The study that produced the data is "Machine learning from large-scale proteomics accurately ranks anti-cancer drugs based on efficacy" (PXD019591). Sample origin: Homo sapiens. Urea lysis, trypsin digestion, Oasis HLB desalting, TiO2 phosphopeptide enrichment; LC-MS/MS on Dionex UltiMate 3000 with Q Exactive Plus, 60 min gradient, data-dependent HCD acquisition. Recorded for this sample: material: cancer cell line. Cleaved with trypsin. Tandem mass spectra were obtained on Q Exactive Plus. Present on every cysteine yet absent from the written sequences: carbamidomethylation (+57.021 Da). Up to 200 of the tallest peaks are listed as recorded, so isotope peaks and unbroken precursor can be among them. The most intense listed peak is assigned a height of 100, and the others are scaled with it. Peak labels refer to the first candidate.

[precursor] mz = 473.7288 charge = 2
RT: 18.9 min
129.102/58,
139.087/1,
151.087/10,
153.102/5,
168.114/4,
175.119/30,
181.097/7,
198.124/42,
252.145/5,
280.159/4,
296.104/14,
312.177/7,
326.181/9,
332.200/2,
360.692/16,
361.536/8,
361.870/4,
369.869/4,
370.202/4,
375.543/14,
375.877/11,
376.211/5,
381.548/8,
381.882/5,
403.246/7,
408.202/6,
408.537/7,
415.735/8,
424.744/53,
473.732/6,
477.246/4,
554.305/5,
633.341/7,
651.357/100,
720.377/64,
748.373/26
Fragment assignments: y1 (175.119), b2-H3PO4 (198.124), b2 (296.104), y2 (312.177), y5++ (326.181), y6-H3PO4++ (360.692), p-H3PO4++ (424.744), p++ (473.732), int(PEIH) (477.246), y4 (554.305), y5-H2O (633.341), y5 (651.357), y6-H3PO4 (720.377)
Rank 1: KS(+79.97)PEIHR
Chance of being right: 99%
Elemental formula: C37H64N13O14P
Intensity explained: 62%
Backbone bonds with an ion: 4 of 6
Precursor neutral mass: 945.443 Da
Residues the ladder does not order: K1-S2, E4-I5